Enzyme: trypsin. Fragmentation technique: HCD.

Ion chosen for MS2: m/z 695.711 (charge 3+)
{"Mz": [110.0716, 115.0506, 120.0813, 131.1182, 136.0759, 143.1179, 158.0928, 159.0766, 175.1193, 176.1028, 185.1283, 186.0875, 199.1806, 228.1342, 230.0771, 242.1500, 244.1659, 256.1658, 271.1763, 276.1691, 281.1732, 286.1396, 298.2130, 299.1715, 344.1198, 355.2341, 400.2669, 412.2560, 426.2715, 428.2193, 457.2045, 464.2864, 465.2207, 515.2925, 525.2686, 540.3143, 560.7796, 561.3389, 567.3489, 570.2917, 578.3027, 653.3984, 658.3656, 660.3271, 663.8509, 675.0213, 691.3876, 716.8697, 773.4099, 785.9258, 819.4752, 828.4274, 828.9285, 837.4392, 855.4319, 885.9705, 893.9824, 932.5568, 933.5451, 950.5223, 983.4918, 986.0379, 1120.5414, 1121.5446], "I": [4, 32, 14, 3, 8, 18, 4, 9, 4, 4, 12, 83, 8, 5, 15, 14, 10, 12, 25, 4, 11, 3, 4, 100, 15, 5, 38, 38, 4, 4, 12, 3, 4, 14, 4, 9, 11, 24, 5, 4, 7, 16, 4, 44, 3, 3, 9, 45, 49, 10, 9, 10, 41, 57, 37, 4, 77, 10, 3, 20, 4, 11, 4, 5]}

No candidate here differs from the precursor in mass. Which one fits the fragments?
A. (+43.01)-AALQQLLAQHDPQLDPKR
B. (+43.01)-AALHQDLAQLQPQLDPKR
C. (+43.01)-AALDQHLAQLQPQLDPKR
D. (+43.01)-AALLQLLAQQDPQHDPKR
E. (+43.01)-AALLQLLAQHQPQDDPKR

E: (+43.01)-AALLQLLAQHQPQDDPKR.

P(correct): 0.99
Assignments: y1 = 175.1193, y3 = 400.2669, y4 = 515.2925, y7 = 855.4319, y7++ = 428.2193, y8 = 983.4918, y9 = 1120.5414, y9++ = 560.7796, y11++ = 660.3271, y12++ = 716.8697, y13++ = 773.4099, y14++ = 837.4392, y15++ = 893.9824, y16++ = 950.5223, y17++ = 986.0379, b1 = 115.0506, b2 = 186.0875, b3 = 299.1715, b4 = 412.2560, b5 = 540.3143, b6 = 653.3984, b14++ = 785.9258, y14-H2O++ = 828.4274, y14-NH3++ = 828.9285, a2 = 158.0928, a3 = 271.1763, AL internal = 185.1283, LQ internal = 242.1500, ALL internal = 298.2130, LLQ internal = 355.2341, ALLQ internal = 426.2715, AQHQ internal = 465.2207, Imm-H = 110.0716, y9 isotope = 1121.5446